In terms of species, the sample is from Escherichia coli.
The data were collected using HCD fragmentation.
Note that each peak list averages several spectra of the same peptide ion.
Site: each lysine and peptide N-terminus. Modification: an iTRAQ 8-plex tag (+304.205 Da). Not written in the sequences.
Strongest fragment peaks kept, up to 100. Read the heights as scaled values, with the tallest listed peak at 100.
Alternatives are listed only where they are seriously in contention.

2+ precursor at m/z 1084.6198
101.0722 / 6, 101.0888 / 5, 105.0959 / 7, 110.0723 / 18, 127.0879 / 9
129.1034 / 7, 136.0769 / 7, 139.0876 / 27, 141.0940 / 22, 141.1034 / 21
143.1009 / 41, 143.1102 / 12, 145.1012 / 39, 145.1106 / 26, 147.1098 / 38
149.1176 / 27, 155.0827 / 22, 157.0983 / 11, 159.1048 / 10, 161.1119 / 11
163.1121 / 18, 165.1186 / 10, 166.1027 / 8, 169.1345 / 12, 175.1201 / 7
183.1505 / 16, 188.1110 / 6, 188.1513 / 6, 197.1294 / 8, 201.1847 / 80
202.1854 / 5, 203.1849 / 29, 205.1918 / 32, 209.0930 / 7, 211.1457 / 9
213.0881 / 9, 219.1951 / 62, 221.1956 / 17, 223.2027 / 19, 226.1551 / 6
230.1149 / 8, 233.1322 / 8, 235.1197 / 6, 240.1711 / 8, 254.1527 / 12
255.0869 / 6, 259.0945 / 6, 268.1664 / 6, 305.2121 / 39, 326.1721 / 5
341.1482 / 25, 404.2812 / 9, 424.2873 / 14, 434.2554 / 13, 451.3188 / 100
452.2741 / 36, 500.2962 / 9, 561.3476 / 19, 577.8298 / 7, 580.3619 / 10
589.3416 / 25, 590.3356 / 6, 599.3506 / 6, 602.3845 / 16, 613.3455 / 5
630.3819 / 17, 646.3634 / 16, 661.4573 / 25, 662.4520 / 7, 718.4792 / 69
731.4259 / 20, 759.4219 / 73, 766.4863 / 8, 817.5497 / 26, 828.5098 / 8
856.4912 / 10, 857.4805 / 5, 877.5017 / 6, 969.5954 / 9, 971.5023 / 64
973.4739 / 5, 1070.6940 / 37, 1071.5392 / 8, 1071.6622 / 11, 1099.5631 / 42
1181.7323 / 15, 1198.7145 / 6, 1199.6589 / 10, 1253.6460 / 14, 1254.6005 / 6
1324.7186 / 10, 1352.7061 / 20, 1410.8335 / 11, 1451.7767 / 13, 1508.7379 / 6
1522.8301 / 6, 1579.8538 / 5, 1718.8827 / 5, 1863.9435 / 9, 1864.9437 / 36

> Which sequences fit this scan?
FHGPIIGAGAYTVEK, 99%

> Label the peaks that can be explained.
immonium H	110.0723
immonium Y	136.0769
whole tag	305.2121
a1	424.2873
y1	451.3188
b1	452.2741
a2	561.3476
b9 2+	577.8298
y2	580.3619
b2	589.3416
b2 iso1	590.3356
b10 2+	613.3455
b3	646.3634
a5	828.5098
b5	856.4912
b5 iso1	857.4805
b6	969.5954
y9	1199.6589
y12	1522.8301
y13	1579.8538

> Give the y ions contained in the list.
y1, y2, y9, y12 and y13.

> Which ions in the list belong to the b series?
b1, b2, b3, b5, b6, b9 and b10.

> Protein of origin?
N-ethylmaleimide reductase (nemA, P77258), residues 294 to 308.

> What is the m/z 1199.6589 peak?
That peak, m/z 1199.6589, is y9: the last 9 residues (GAGAYTVEK), charge 1+.